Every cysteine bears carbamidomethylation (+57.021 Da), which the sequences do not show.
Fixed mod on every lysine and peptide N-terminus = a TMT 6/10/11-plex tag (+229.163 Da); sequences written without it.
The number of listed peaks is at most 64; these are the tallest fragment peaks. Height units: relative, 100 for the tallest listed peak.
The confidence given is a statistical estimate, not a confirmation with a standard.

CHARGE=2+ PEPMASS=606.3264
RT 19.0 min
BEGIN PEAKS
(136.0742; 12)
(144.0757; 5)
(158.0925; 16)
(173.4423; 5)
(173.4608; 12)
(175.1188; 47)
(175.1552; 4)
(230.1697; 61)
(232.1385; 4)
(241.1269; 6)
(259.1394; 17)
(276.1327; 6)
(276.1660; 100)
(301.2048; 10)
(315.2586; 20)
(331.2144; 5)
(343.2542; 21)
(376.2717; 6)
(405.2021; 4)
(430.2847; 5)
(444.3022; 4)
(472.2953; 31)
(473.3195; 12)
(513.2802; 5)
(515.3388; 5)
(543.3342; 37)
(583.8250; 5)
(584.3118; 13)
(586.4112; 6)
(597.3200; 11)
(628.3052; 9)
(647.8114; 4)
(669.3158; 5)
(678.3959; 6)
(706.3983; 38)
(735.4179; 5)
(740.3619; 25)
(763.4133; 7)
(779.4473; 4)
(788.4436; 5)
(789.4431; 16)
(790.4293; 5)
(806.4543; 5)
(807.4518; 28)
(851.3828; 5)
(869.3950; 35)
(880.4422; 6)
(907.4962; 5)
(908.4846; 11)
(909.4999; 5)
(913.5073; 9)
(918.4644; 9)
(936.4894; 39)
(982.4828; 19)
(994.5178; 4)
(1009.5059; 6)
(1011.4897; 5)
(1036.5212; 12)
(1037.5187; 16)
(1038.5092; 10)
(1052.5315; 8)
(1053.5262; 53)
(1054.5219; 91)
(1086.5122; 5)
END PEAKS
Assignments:
175.12,y1 +R
276.17,y2 +T
405.20,y3 +E
669.32,y5 +YT
740.36,y6 +A
869.40,y7 +E
343.25,b1 +I
472.30,b2 +E
543.33,b3 +A
706.40,b4 +Y
807.45,b5 +T
936.49,b6 +E
1037.52,b7 +T
158.09,y1-17
259.14,y2-17
851.38,y7-18
789.44,b5-18
918.46,b6-18
315.26,a1
444.30,a2
515.34,a3
779.45,a5
597.32,precursor-18^2+
136.07,immonium Y
230.17,intact tag
ID: IEAYTETR (prob. 99%)
Modifications: only the fixed ones
Calculated mass: 1210.6397 Da
Explained intensity: 60%
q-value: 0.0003
Measured neutral mass: 1210.638 Da
Order not shown by the fragments: none

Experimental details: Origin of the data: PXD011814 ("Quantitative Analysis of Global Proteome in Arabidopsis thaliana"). Organism(s): Arabidopsis thaliana. Conditions of this sample: material: seedling. The proteins had been digested by trypsin. Spectra from Q Exactive, fragmentation method HCD.